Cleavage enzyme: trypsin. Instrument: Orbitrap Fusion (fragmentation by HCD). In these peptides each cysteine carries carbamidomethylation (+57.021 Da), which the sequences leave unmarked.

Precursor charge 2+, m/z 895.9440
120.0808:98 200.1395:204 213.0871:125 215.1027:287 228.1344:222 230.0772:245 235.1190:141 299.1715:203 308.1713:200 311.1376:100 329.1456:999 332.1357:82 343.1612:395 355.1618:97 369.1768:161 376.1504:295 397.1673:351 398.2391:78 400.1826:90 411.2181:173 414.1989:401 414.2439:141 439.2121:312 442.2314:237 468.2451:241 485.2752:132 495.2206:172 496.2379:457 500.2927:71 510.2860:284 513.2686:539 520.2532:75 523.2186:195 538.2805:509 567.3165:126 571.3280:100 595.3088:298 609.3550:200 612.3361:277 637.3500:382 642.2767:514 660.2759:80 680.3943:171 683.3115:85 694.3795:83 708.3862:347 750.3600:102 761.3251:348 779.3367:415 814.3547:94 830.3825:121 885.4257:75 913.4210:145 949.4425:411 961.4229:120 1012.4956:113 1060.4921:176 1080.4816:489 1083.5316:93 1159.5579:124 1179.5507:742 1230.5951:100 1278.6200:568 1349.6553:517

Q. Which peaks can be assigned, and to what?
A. 329.15 [b3], 1179.55 [y10], 1278.62 [y11], 513.27 [b5], 1349.66 [y12], 642.28 [y5], 1080.48 [y9], 496.24 [b5-NH3], 779.34 [y6], 949.44 [y8], 414.20 [DNLA internal], 343.16 [DNL internal], 761.33 [y6-H2O], 439.21 [MGLH internal], 595.31 [b6-NH3], 376.15 [PDY internal], 215.10 [b2], 612.34 [b6], 230.08 [DN internal], 442.23 [b4], 228.13 [NL internal], 200.14 [NL-CO internal], 299.17 [NLA internal], 308.17 [GLH internal], 523.22 [PDYF internal], 235.12 [HP internal], 485.28 [a5], 213.09 [PD internal], 311.14 [b3-H2O], 120.08 [F immonium], 694.38 [b7-NH3], 398.24 [NLAV internal]

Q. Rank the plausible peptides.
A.
#1 VDNLAVVMGLHPDYFT (confidence 0.99)

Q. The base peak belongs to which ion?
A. m/z 329.1456 is assigned as b3, that is, the first 3 residues (VDN), charge 1+.

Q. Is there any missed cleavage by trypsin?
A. Missed cleavages: none.